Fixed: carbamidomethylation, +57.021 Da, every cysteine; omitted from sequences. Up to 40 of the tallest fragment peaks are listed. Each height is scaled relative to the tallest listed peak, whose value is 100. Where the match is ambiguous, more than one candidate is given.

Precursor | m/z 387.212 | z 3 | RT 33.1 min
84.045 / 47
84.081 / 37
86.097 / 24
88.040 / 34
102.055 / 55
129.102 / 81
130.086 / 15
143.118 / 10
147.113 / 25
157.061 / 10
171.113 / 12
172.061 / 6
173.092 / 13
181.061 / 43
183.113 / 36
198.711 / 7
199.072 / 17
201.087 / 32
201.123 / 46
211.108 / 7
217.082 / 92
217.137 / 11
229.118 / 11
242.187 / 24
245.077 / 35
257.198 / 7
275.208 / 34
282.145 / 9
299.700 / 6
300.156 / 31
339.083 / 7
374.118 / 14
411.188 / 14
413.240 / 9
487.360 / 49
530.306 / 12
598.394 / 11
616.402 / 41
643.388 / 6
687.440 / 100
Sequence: DEEVAEVLKK [0.99]
PTMs: none
Elemental formula: C50H86N12O19
Matched intensity: 84%
Bonds covered: 7 of 9
Stretches of unproven order: D1-E2, V7-L8
Identified fragments:
y1: 147.113
y2: 275.208
y4: 487.360
y5: 616.402
y6: 687.440
b2: 245.077
b3: 374.118
y1-H2O: 129.102
y1-NH3: 130.086
y2-H2O: 257.198
y5-H2O: 598.394
y5-H2O 2+: 299.700
a1: 88.040
a2: 217.082
int VA-CO: 143.118
int VA: 171.113
int AE-CO: 173.092
int AE: 201.087
int EV-CO: 201.123
int EV-H2O: 211.108
int EV: 229.118
int LK: 242.187
int EVA-H2O: 282.145
int EVA: 300.156
int AEVL: 413.240
imm E-H2O: 84.045
imm K-NH3: 84.081
imm L/I: 86.097
imm E: 102.055

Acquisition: Taxonomy: Schistosoma mansoni. Conditions of this sample: material: esophageal fragment; time: adult, 45 days after mouse infection. Enzyme: trypsin.